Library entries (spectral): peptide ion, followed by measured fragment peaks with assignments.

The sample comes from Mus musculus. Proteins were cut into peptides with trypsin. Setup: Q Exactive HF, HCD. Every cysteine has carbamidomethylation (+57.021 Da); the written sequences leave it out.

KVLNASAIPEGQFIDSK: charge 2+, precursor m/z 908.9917
120.080	8	imm F
129.102	51	y1-H2O
130.086	6	y1-NH3
147.112	10	y1
172.115	7	?
183.148	6	?
197.164	9	?
217.136	36	?
226.154	16	?
228.133	7	internal LN
234.143	25	y2
245.130	11	?
258.143	9	?
276.154	11	?
316.112	8	?
341.254	9	b3
349.170	15	y3
359.118	9	?
360.157	20	?
412.181	10	internal PEGQ
431.140	8	?
431.195	6	?
438.270	8	b4-NH3
457.238	8	?
458.188	6	?
462.254	8	y4
488.233	26	?
526.333	8	b5
544.224	6	?
559.249	7	internal PEGQF
609.322	11	y5
672.332	10	internal PEGQFI
675.262	9	?
684.401	14	b7
713.380	18	?
769.489	7	a8
780.468	6	?
787.359	17	?
794.399	13	y7
797.485	41	b8
814.427	6	?
815.429	7	?
928.469	11	?
929.472	13	?
1002.484	9	y9-H2O
1003.489	9	y9-H2O iso1
1020.495	100	y9
1027.538	11	?
1028.539	17	?
1133.578	15	y10
1141.624	7	?
1204.615	8	y11
1256.650	12	?
1263.614	7	?
1264.620	10	?
1291.646	16	y12
1327.610	7	?
1328.616	12	?
1362.684	7	y13
1385.693	6	?
1476.727	8	y14
1571.759	8	?
1572.760	9	?
1589.812	6	y15
Probability: 99%

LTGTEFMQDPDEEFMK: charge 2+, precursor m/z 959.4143
120.080	30	imm F
129.102	34	y1-H2O
130.086	14	y1-NH3
136.075	14	?
141.066	7	internal TG-H2O
142.122	8	?
147.112	30	y1
159.076	12	internal TG
175.118	11	?
187.143	23	a2
197.127	9	b2-H2O
199.070	9	?
199.179	8	?
213.086	9	internal DP
215.138	28	b2
217.081	7	internal DE-CO
226.081	12	?
231.097	8	internal TE
242.112	12	internal TGT-H2O
244.091	12	internal QD
245.076	9	internal DE
254.148	13	b3-H2O
260.123	7	internal TGT
270.107	13	internal GTE-H2O
275.206	9	?
277.116	7	internal EF
278.152	12	y2
288.117	10	internal GTE
292.128	7	?
293.112	7	?
312.153	9	?
354.139	8	?
355.196	9	b4-H2O
371.154	12	?
389.162	9	internal TGTE
423.160	9	?
425.219	18	y3
441.171	8	?
471.169	12	internal PDEE
484.238	11	b5-H2O
518.222	7	?
536.242	10	?
548.303	7	?
554.261	16	y4
588.298	40	?
618.237	10	internal PDEEF
631.307	7	b6-H2O
683.303	17	y5
895.382	100	y7
949.446	13	?
980.866	8	?
992.363	8	?
1010.410	34	y8
1014.214	10	?
1014.548	17	?
1014.882	14	?
1051.907	7	?
1089.938	9	?
1090.271	9	?
1121.444	21	y9-NH3
1138.468	21	y9
1269.507	35	y10
1416.573	25	y11
1545.621	8	y12
Probability: 99%

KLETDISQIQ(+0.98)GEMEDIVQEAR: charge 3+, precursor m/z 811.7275
120.080	68	?
129.066	11	?
129.102	73	?
130.086	23	?
136.075	39	?
147.112	37	?
159.091	100	?
171.112	12	?
175.118	35	y1
187.071	18	internal Q(+0.98)G
199.180	36	?
201.122	20	internal IS
212.102	14	?
215.138	24	internal LE-CO
216.097	28	internal SQ
227.174	15	?
242.149	17	internal QI
243.133	17	internal LE
246.155	40	y2
261.089	16	internal EM
278.152	20	?
298.102	11	?
331.139	14	?
371.228	10	b3
375.197	29	y3
376.116	16	internal MED
420.207	19	?
459.206	11	internal LETD
503.255	58	y4
587.302	25	b5
602.324	78	y5
700.386	41	b6
715.409	39	y6
747.404	10	?
760.899	12	?
761.404	13	?
769.410	12	b7-H2O
787.422	15	b7
789.425	10	?
803.423	30	?
804.429	42	?
830.435	77	y7
877.518	11	?
897.464	13	b8-H2O
915.475	77	b8
950.492	21	?
951.495	45	?
955.375	10	?
959.477	70	y8
1028.558	38	b9
1064.580	14	?
1090.517	52	y9
1151.611	13	?
1152.613	13	?
1157.609	12	b10
1208.632	27	?
1209.633	34	?
1219.562	13	y10
1276.580	67	y11
1343.673	13	b12
1387.611	13	y12-H2O
1395.712	16	?
1404.639	12	?
1405.634	25	y12
Probability: 95%